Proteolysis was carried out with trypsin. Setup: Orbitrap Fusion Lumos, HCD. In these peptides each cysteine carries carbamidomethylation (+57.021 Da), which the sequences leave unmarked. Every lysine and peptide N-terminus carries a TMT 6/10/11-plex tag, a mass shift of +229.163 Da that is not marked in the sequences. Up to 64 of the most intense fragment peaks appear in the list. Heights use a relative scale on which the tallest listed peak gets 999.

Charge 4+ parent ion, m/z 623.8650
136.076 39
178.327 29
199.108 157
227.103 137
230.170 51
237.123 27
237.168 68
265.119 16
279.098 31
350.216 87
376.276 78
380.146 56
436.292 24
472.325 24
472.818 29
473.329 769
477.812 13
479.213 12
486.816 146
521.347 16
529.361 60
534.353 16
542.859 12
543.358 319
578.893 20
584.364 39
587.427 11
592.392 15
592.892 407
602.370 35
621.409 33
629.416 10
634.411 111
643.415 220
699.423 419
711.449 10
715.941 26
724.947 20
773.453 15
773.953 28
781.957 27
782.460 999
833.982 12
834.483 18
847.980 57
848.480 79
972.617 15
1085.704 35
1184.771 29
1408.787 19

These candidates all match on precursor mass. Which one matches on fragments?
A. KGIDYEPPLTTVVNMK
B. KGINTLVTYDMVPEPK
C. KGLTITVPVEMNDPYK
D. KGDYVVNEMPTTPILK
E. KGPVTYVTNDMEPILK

B (KGINTLVTYDMVPEPK).

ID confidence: 99%
Ions assigned:
- 136.08: immonium Y
- 199.11: int PE-CO
- 227.10: int PE
- 230.17: cleaved tag
- 237.12: int TY-CO
- 237.17: y2²⁺
- 265.12: int TY
- 279.10: int YD
- 350.22: y4²⁺
- 376.28: y1
- 380.15: int TYD
- 436.29: b4²⁺
- 473.33: y2
- 477.81: b5-H2O²⁺
- 479.21: int VTYD
- 486.82: b5²⁺
- 534.35: b6-H2O²⁺
- 543.36: b6²⁺
- 584.36: y3-H2O
- 587.43: b1
- 592.89: b7²⁺
- 602.37: y3
- 634.41: b8-H2O²⁺
- 643.42: b8²⁺
- 699.42: y4
- 715.94: b9-H2O²⁺
- 724.95: b9²⁺
- 773.45: b10-H2O²⁺
- 773.95: b10-NH3²⁺
- 782.46: b10²⁺
- 847.98: b11²⁺
- 848.48: b11²⁺ M+1
- 972.62: b5
- 1085.70: b6
- 1184.77: b7